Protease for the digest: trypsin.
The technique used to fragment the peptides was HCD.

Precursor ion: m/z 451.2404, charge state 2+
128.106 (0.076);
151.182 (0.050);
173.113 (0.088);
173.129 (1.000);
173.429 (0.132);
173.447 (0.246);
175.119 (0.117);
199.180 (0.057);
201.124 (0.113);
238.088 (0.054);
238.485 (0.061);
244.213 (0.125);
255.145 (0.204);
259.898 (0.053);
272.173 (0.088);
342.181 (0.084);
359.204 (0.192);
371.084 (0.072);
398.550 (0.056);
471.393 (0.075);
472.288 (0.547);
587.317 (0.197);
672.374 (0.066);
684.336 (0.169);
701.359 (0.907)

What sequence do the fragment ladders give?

Given a precursor m/z of 451.2404 and a charge of 2+, the neutral mass equals 900.466 Da.

y series, C-terminal residue first, counted from water plus a proton (19.018):
y1 175.119: +156.101 = R
y2 272.173: +97.054 = P
y3 359.204: +87.031 = S
y4 472.288: +113.084 = L/I
y5 587.317: +115.029 = D
y6 701.359: +114.042 = N
Spacing between the final y ion and MH+: 200.11 = possibly L/I + S, or T + V (order not shown)

The steps fix [200.11]NDLSPR, where a mass stands for residues that they leave open. Mass does not tell L from I, so L stands for either.

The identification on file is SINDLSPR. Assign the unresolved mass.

200.11: SI, 200.116 by calculation
The whole peptide comes to 900.466 Da, against 900.466 measured.

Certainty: firm
Matched peaks: a2 = 173.13; y6 = 701.36; y4 = 472.29; y2-NH3 = 255.15; y5 = 587.32; y3 = 359.20; y6-NH3 = 684.34; y1 = 175.12; b2 = 201.12; y2 = 272.17; y3-NH3 = 342.18